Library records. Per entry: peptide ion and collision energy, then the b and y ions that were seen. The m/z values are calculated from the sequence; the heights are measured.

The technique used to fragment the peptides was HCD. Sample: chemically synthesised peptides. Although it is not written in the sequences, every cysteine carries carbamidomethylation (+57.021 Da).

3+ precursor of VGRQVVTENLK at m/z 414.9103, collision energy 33
147.11 : 25 "y1";
157.10 : 2 "b2";
221.13 : 7 "b4++";
260.20 : 20 "y2";
270.67 : 7 "b5++";
302.67 : 2 "y5++";
313.20 : 17 "b3";
320.20 : 1 "b6++";
370.72 : 1 "b7++";
374.24 : 29 "y3";
441.26 : 52 "b4";
503.28 : 19 "y4";
540.33 : 94 "b5";
543.82 : 2 "y9++";
572.33 : 47 "y10++";
604.33 : 100 "y5";
639.39 : 8 "b6";
703.40 : 19 "y6";
740.44 : 1 "b7";
802.47 : 1 "y7";
869.48 : 1 "b8";
930.53 : 1 "y8";
983.53 : 1 "b9"

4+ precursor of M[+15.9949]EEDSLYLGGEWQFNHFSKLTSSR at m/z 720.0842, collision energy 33
175.12 : 14 "y1";
262.15 : 3 "y2";
277.09 : 22 "b2";
349.18 : 11 "y3";
406.13 : 15 "b3";
450.23 : 27 "y4";
463.26 : 2 "y8++";
521.15 : 17 "b4";
531.79 : 12 "y9++";
546.61 : 3 "y13+++";
563.31 : 22 "y5";
588.81 : 10 "y10++";
608.19 : 16 "b5";
627.64 : 8 "y16+++";
662.34 : 30 "y11++";
665.33 : 5 "y17+++";
691.41 : 11 "y6";
721.27 : 27 "b6";
726.37 : 22 "y12++";
778.44 : 35 "y7";
819.41 : 36 "y13++";
883.93 : 7 "y14++";
912.44 : 19 "y15++";
925.51 : 31 "y8";
940.96 : 100 "y16++";
997.50 : 26 "y17++";
1062.57 : 20 "y9";
1079.03 : 5 "y18++";
1135.57 : 2 "y19++";
1176.61 : 19 "y10";
1323.68 : 15 "y11";
1451.74 : 4 "y12"

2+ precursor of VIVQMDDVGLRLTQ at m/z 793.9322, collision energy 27
147.08 : 100 "y1";
213.16 : 44 "b2";
248.12 : 20 "y2";
312.23 : 12 "b3";
440.29 : 8 "b4";
517.31 : 11 "y4";
638.32 : 7 "y11++";
686.35 : 6 "b6";
687.41 : 30 "y6";
687.86 : 6 "y12++";
720.90 : 11 "b13++";
786.48 : 13 "y7";
901.51 : 7 "y8";
1016.54 : 31 "y9";
1147.58 : 36 "y10";
1226.66 : 6 "b11";
1275.64 : 26 "y11";
1339.74 : 8 "b12";
1374.70 : 24 "y12"

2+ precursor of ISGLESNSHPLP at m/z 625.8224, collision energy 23
116.07 : 35 "y1";
201.12 : 40 "b2";
229.15 : 2 "y2";
258.14 : 18 "b3";
326.21 : 13 "y3";
371.23 : 22 "b4";
440.71 : 2 "y8++";
497.25 : 4 "y9++";
500.27 : 18 "b5";
511.75 : 7 "b10++";
525.76 : 17 "y10++";
550.30 : 8 "y5";
568.29 : 100 "b11++";
569.28 : 36 "y11++";
587.30 : 2 "b6";
664.34 : 12 "y6";
701.35 : 2 "b7";
751.37 : 58 "y7";
788.38 : 1 "b8";
880.42 : 73 "y8";
925.44 : 18 "b9";
993.50 : 9 "y9";
1022.49 : 10 "b10";
1050.52 : 71 "y10";
1135.57 : 52 "b11";
1137.55 : 42 "y11"

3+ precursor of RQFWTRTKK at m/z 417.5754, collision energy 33
147.11 : 46 "y1";
285.17 : 36 "b2";
432.24 : 50 "b3";
438.24 : 18 "b6++";
488.76 : 16 "b7++";
552.81 : 100 "b8++";
633.40 : 26 "y5"

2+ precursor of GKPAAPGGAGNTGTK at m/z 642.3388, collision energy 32
186.12 : 13 "b2";
283.18 : 3 "b3";
425.25 : 13 "b5";
430.22 : 16 "y10++";
465.74 : 14 "y11++";
549.78 : 49 "y13++";
705.35 : 4 "y8";
762.37 : 7 "y9";
859.43 : 100 "y10";
930.46 : 17 "y11";
1001.50 : 5 "y12";
1098.55 : 22 "y13"

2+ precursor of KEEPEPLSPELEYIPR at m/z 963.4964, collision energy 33
175.12 : 15 "y1";
258.14 : 17 "b2";
272.17 : 58 "y2";
385.26 : 12 "y3";
387.19 : 82 "b3";
484.24 : 12 "b4";
508.77 : 7 "y8++";
548.32 : 35 "y4";
552.29 : 5 "y9++";
613.28 : 50 "b5";
657.36 : 30 "y11++";
677.36 : 14 "y5";
710.34 : 1 "b6";
770.41 : 10 "y13++";
771.37 : 2 "b13++";
790.45 : 25 "y6";
823.42 : 9 "b7";
834.93 : 3 "y14++";
910.45 : 13 "b8";
919.49 : 6 "y7";
1016.54 : 100 "y8";
1103.57 : 58 "y9";
1216.66 : 12 "y10";
1249.63 : 2 "b11";
1313.71 : 98 "y11";
1442.75 : 5 "y12";
1539.81 : 24 "y13"

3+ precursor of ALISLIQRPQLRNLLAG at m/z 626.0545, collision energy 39
147.08 : 3 "y2";
185.13 : 29 "b2";
298.21 : 3 "b3";
385.24 : 2 "b4";
560.85 : 2 "b10++";
569.35 : 5 "y10++";
617.39 : 2 "b11++";
633.38 : 11 "y11++";
689.92 : 29 "y12++";
695.44 : 2 "b12++";
746.46 : 25 "y13++";
752.46 : 4 "b13++";
789.98 : 100 "y14++";
846.52 : 56 "y15++";
981.58 : 23 "y9"

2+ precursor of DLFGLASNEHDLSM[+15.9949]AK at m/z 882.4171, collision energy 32
147.11 : 14 "y1";
218.15 : 19 "y2";
229.12 : 73 "b2";
365.19 : 12 "y3";
376.19 : 29 "b3";
433.21 : 100 "b4";
452.22 : 26 "y4";
473.72 : 1 "y8++";
530.74 : 3 "y9++";
542.76 : 2 "b10++";
546.29 : 22 "b5";
565.30 : 19 "y5";
574.26 : 15 "y10++";
609.77 : 26 "y11++";
617.33 : 13 "b6";
666.32 : 16 "y12++";
680.33 : 21 "y6";
694.83 : 35 "y13++";
700.33 : 1 "b13++";
704.36 : 2 "b7";
768.36 : 42 "y14++";
817.39 : 27 "y7";
818.40 : 7 "b8";
824.90 : 5 "y15++";
946.43 : 12 "y8";
947.45 : 6 "b9";
1060.47 : 15 "y9";
1084.51 : 18 "b10";
1147.50 : 46 "y10";
1199.53 : 10 "b11";
1218.54 : 54 "y11";
1312.62 : 6 "b12";
1331.63 : 7 "y12";
1388.65 : 23 "y13";
1399.65 : 3 "b13";
1535.72 : 5 "y14";
1546.68 : 1 "b14";
1617.72 : 1 "b15"

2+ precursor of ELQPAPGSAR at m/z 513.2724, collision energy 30
175.12 : 2 "y1";
243.13 : 4 "b2";
244.13 : 11 "y5++";
246.16 : 1 "y2";
279.65 : 2 "y6++";
328.18 : 7 "y7++";
371.19 : 6 "b3";
390.21 : 2 "y4";
392.21 : 1 "y8++";
487.26 : 22 "y5";
558.30 : 5 "y6";
655.35 : 100 "y7";
783.41 : 5 "y8"

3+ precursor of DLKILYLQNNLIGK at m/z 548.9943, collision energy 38
147.11 : 18 "y1";
204.13 : 100 "y2";
229.12 : 8 "b2";
317.22 : 54 "y3";
357.21 : 20 "b3";
373.73 : 1 "b6++";
430.30 : 20 "y4";
470.30 : 68 "b4";
494.30 : 1 "b8++";
544.35 : 17 "y5";
551.32 : 1 "b9++";
583.38 : 63 "b5";
588.34 : 13 "y10++";
658.39 : 53 "y6";
746.44 : 70 "b6";
786.45 : 27 "y7";
859.53 : 9 "b7";
899.53 : 7 "y8";
987.59 : 3 "b8";
1062.59 : 2 "y9";
1101.63 : 1 "b9";
1175.68 : 1 "y10";
1215.67 : 1 "b10"